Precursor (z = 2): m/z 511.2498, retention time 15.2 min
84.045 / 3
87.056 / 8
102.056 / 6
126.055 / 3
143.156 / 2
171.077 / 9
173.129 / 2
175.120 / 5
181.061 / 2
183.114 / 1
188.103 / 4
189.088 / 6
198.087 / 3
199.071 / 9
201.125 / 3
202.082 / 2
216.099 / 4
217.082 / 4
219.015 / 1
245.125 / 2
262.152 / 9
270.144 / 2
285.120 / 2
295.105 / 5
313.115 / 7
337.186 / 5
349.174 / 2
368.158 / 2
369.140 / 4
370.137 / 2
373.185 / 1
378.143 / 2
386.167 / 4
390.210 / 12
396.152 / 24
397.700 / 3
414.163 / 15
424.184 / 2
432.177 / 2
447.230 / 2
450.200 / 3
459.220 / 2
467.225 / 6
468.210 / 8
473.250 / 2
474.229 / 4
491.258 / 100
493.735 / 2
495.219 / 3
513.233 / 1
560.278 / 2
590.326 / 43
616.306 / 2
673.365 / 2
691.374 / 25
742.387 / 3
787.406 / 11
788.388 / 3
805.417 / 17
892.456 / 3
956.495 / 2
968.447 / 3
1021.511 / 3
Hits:
* ESNTVTQSR, secure
Modifications: none
Chemical formula: C39H68N14O18
Monoisotopic mass: 1020.4836 Da
Mass error: +1.4 ppm
Share of listed intensity explained: 74%
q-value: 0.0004
From protein: Protein furry homolog-like (FRYL, O94915)
What each peak is:
84.045 / 3 Imm-E-H2O
87.056 / 8 Imm-N
102.056 / 6 a1
126.055 / 3 ?
143.156 / 2 ?
171.077 / 9 ?
173.129 / 2 int TV-CO
175.120 / 5 y1
181.061 / 2 ?
183.114 / 1 int TV-H2O
188.103 / 4 int NT-CO
189.088 / 6 a2
198.087 / 3 int NT-H2O
199.071 / 9 b2-H2O
201.125 / 3 int TV
202.082 / 2 int SN
216.099 / 4 int NT
217.082 / 4 b2
219.015 / 1 ?
245.125 / 2 y2-NH3
262.152 / 9 y2
270.144 / 2 ?
285.120 / 2 ?
295.105 / 5 ?
313.115 / 7 b3-H2O
337.186 / 5 y6-H2O^2+
349.174 / 2 ?
368.158 / 2 ?
369.140 / 4 ?
370.137 / 2 ?
373.185 / 1 y3-NH3
378.143 / 2 ?
386.167 / 4 ?
390.210 / 12 y3
396.152 / 24 ?
397.700 / 3 ?
414.163 / 15 b4-H2O
424.184 / 2 ?
432.177 / 2 b4
447.230 / 2 ?
450.200 / 3 ?
459.220 / 2 ?
467.225 / 6 ?
468.210 / 8 ?
473.250 / 2 y4-H2O
474.229 / 4 y4-NH3
491.258 / 100 y4
493.735 / 2 ?
495.219 / 3 ?
513.233 / 1 b5-H2O
560.278 / 2 ?
590.326 / 43 y5
616.306 / 2 ?
673.365 / 2 y6-H2O
691.374 / 25 y6
742.387 / 3 ?
787.406 / 11 y7-H2O
788.388 / 3 y7-NH3
805.417 / 17 y7
892.456 / 3 y8
956.495 / 2 ?
968.447 / 3 ?
1021.511 / 3 ?

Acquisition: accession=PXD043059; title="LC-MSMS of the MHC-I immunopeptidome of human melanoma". The biological material was derived from Homo sapiens. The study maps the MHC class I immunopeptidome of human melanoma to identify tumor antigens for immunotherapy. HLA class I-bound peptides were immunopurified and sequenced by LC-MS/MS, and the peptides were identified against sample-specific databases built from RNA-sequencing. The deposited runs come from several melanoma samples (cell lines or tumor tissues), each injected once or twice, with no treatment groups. Digestion enzyme: none used. Instrument = orbitrap.